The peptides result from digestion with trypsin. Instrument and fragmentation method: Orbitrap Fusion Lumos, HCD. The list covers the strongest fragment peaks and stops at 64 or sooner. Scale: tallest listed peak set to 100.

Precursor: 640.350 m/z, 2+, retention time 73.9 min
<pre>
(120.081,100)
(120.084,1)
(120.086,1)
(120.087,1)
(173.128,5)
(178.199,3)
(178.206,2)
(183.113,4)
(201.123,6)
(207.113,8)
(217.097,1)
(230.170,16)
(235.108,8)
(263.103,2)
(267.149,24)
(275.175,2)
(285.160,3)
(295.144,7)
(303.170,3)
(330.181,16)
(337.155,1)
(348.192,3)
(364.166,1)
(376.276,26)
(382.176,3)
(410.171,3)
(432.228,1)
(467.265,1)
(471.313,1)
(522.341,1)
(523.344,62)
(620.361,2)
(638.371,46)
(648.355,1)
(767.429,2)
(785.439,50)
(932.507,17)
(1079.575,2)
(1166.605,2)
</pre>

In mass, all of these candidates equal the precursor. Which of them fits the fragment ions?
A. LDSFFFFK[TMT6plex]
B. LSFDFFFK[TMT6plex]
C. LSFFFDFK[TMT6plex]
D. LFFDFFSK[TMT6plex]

Option C, LSFFFDFK[TMT6plex]. Count the b and y ions that match: 3 for A, 7 for B, 9 for C and 2 for D.

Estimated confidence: 0.99
Peak labels: [(120.081, "imm(F)"), (523.344, "y2"), (785.439, "y4"), (638.371, "y3"), (376.276, "y1"), (267.149, "int. FF-CO"), (932.507, "y5"), (330.181, "b3-H2O"), (230.170, "cleaved tag"), (207.113, "int. SF-CO"), (235.108, "int. SF"), (295.144, "int. FF"), (201.123, "b2"), (173.128, "a2"), (183.113, "b2-H2O"), (410.171, "int. FFD"), (382.176, "int. SFF"), (348.192, "b3"), (767.429, "y4-H2O"), (1079.575, "y6"), (263.103, "int. FD"), (620.361, "y3-H2O"), (1166.605, "y7"), (364.166, "int. SFF-H2O"), (217.097, "int. SF-H2O")]